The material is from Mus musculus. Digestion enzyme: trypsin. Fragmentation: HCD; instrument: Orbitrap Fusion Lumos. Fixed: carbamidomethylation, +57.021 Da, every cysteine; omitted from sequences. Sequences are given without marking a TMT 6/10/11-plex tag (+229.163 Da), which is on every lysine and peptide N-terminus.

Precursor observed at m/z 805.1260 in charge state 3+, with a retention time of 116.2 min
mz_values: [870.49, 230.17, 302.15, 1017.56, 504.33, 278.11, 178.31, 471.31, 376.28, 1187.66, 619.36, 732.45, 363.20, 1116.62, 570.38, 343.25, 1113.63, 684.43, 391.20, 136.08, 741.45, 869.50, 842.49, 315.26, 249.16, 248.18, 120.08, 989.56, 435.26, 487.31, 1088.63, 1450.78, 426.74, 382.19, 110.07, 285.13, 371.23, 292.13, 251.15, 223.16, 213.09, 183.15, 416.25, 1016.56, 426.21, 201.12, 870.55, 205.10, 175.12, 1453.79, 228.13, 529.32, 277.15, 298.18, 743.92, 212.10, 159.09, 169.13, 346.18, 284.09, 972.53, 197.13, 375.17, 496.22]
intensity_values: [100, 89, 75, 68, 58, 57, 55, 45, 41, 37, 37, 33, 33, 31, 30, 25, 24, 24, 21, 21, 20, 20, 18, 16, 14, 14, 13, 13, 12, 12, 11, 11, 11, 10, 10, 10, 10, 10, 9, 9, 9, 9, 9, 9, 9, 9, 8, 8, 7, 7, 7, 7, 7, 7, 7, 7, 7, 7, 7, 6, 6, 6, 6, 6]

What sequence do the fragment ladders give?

The neutral mass of the precursor (m/z 805.1260, 3+) is 2412.356 Da.

Start at 19.018 (water plus a proton) and follow the y series from the C-terminus:
y1 376.28: +357.26 = K(+229.16)
y2 504.33: +128.05 = Q
y3 619.36: +115.03 = D
y4 732.45: +113.09 = L/I
y5 869.50: +137.05 = H
y7 1113.63: +244.13 = a mass that would fit F + P, or L/I + M
From: last y ion; to: whole peptide (MH+); difference: 1299.73 = a stretch of undetermined residues

The b series is read from the N-terminus and starts from a proton (1.007):
b1 343.25: +342.24 = L/I with the terminal +229.16
b2 471.31: +128.06 = Q
b3 570.38: +99.07 = V
b4 684.43: +114.05 = N
b5 741.45: +57.02 = G
b6 870.49: +129.04 = E
b7 1017.56: +147.07 = F
b8 1116.62: +99.06 = V
b9 1187.66: +71.04 = A

From b 1187.66, y 1113.63 and the neutral mass: 113.08 = L/I

That gives LQVNGEFVAL[244.13 Da]HLDQK; these steps do not settle the rest. Any L could be I.

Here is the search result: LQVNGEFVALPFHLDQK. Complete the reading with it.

PF accounts for the 244.13 gap (calc. 244.121).
The whole peptide comes to 2412.357 Da, against 2412.356 measured.

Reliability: very high, 99%
Peak assignments: 376.28: y1, 504.33: y2, 619.36: y3, 732.45: y4, 869.50: y5, 435.26: y5++, 1113.63: y7, 343.25: b1, 471.31: b2, 570.38: b3, 684.43: b4, 741.45: b5, 870.49: b6, 1017.56: b7, 1116.62: b8, 1187.66: b9, 487.31: y2-NH3, 426.74: y5-NH3++, 315.26: a1, 842.49: a6, 989.56: a7, 1088.63: a8, 223.16: HL-CO internal, 228.13: QV internal, 251.15: HL internal, 285.13: FH internal, 382.19: PFH internal, 110.07: Imm-H, 120.08: Imm-F, 230.17: intact tag